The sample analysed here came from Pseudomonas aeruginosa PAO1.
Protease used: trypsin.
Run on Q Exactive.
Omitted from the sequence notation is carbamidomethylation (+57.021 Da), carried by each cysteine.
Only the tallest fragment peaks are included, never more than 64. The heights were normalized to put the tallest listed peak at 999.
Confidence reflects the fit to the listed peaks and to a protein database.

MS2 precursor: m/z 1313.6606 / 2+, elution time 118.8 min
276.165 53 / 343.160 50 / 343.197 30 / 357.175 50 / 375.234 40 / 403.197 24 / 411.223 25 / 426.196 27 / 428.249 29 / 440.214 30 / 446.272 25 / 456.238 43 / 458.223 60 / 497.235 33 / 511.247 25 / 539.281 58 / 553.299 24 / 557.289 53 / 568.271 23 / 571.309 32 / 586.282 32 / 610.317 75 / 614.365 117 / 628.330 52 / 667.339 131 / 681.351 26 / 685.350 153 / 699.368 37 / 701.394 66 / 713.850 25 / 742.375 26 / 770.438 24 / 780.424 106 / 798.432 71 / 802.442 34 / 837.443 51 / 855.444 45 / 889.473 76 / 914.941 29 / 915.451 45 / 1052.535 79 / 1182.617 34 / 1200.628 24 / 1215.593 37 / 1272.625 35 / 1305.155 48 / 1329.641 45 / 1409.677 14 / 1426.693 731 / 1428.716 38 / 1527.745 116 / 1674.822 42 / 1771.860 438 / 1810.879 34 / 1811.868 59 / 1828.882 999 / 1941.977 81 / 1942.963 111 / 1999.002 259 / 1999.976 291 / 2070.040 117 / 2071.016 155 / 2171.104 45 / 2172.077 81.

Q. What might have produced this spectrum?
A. GAVDLTAGIGPFTPGGYYSTSPAAVTR
Confidence: 0.99
Alternative assignments: -

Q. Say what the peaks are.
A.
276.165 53 y2 / 343.160 50 b4 / 343.197 30 internal LTAG / 357.175 50 internal TSPA / 375.234 40 y3 / 403.197 24 internal GPFT / 411.223 25 ? / 426.196 27 ? / 428.249 29 a5 / 440.214 30 ? / 446.272 25 y4 / 456.238 43 b5 / 458.223 60 ? / 497.235 33 ? / 511.247 25 ? / 539.281 58 b6-18 / 553.299 24 ? / 557.289 53 b6 / 568.271 23 ? / 571.309 32 ? / 586.282 32 ? / 610.317 75 b7-18 / 614.365 117 y6 / 628.330 52 b7 / 667.339 131 b8-18 / 681.351 26 ? / 685.350 153 b8 / 699.368 37 ? / 701.394 66 y7 / 713.850 25 y14^2+ / 742.375 26 ? / 770.438 24 a9 / 780.424 106 b9-18 / 798.432 71 b9 / 802.442 34 y8 / 837.443 51 b10-18 / 855.444 45 b10 / 889.473 76 y9 / 914.941 29 y18^2+ / 915.451 45 y18^2+ 13C / 1052.535 79 y10 / 1182.617 34 b13-18 / 1200.628 24 b13 / 1215.593 37 y11 / 1272.625 35 y12 / 1305.155 48 p-17^2+ / 1329.641 45 y13 / 1409.677 14 y14-17 / 1426.693 731 y14 / 1428.716 38 ? / 1527.745 116 y15 / 1674.822 42 y16 / 1771.860 438 y17 / 1810.879 34 y18-18 / 1811.868 59 y18-17 / 1828.882 999 y18 / 1941.977 81 y19 / 1942.963 111 ? / 1999.002 259 y20 / 1999.976 291 ? / 2070.040 117 y21 / 2071.016 155 ? / 2171.104 45 y22 / 2172.077 81 ?.